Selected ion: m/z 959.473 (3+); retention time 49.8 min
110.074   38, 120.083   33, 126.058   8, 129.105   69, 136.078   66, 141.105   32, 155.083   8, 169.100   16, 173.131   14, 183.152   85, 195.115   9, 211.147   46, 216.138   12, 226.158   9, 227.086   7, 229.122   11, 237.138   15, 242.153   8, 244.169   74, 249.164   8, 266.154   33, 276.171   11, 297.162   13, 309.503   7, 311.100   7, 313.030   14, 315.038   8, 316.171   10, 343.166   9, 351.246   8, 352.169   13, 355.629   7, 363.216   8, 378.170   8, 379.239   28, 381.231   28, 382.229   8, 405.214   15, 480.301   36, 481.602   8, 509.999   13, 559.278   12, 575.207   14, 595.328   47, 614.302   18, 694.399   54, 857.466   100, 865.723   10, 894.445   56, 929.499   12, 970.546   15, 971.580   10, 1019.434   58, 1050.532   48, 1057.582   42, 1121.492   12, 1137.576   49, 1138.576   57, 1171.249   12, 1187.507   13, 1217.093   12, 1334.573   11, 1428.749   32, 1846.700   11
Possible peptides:
  (+42.01)-GPGESSHSIC(+57.02)PAQVELQSLYVDVHPK, 0.90
Chemical formula: C125H194N34O42S | Share of listed intensity explained: 40% | Cleavages seen: 8 of 25 | Species: Homo sapiens
Fragment annotation:
| m/z | ion |
|---|---|
| 244.17 | y2 |
| 381.23 | y3 |
| 480.30 | y4 |
| 595.33 | y5 |
| 694.40 | y6 |
| 857.47 | y7 |
| 970.55 | y8 |
| 1057.58 | y9 |
| 129.11 | y1-H2O |
| 226.16 | y2-H2O |
| 169.10 | a2 |
| 297.16 | internal PAQ |
| 352.17 | internal DVH |
| 378.17 | internal YVD |
| 110.07 | immonium H |
| 136.08 | immonium Y |

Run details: The sample derives from Homo sapiens. Spectra were acquired by HCD fragmentation.